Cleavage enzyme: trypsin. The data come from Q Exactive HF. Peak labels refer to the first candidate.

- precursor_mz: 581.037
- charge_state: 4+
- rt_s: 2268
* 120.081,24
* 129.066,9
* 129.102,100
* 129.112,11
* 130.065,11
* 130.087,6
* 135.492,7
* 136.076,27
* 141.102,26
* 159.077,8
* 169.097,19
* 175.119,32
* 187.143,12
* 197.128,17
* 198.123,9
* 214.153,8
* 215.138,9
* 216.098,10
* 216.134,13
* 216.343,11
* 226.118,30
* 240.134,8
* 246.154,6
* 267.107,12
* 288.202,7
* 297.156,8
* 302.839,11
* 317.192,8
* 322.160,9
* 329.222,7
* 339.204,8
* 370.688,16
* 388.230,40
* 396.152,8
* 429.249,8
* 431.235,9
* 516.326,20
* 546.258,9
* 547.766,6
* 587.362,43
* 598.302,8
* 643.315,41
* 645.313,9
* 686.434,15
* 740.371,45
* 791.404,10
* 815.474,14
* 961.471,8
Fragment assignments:
175.12 → y(1)
246.15 → y(2)
317.19 → y(3)
388.23 → y(4)
516.33 → y(5)
587.36 → y(6)
686.43 → y(7)
815.47 → y(8)
169.10 → b(2)
297.16 → b(3)
645.31 → b(17)^3+
141.10 → a(2)
339.20 → int(PQL)
396.15 → int(HEE)
129.11 → immonium R
Best match: APQLTSQM[Oxidation]THEEHEVAKAAAR
Confidence: 98%
Molecular formula: C96H157N31O34S | Theoretical neutral mass: 2320.1230 Da | Explained intensity: 34% | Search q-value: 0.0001 | Observed mass: 2320.119 Da